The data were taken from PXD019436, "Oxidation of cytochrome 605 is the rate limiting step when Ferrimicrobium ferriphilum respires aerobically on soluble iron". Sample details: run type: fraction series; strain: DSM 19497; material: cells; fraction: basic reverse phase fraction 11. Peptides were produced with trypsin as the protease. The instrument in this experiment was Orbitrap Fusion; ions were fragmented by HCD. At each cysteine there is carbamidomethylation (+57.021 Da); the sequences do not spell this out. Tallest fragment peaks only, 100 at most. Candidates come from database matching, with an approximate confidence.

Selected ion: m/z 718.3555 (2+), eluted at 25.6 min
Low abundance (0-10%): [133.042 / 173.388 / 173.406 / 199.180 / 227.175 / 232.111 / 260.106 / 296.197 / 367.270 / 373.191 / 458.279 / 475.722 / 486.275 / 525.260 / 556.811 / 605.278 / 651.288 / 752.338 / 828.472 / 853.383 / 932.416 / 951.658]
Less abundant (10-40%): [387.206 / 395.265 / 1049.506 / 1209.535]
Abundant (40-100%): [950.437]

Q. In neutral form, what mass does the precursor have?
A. M = (m/z − 1.00728) × 2 = 1434.696 Da.

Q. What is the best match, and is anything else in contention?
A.
1. ILCVPTTGACSTR, probability 0.99

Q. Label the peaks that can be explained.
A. y9 (950.437); b3 (387.206); y10 (1049.506); y11 (1209.535); y9 2+ (475.722); b2 (227.175); b4 (486.275); a2 (199.180); internal-CV-CO (232.111); internal-LCV (373.191); internal-CV (260.106); y6 (651.288); imm(C(cam)) (133.042); a4 (458.279); y8 (853.383); y7 (752.338); y10 2+ (525.260)

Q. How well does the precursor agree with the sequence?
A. The theoretical value, m/z 718.3552, yields a relative error of +0.4 ppm.

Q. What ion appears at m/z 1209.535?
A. Assignment for m/z 1209.535: y11, i.e. the last 11 residues (CVPTTGACSTR), charge 1+.

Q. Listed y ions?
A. y6, y7, y8, y9, y10 and y11.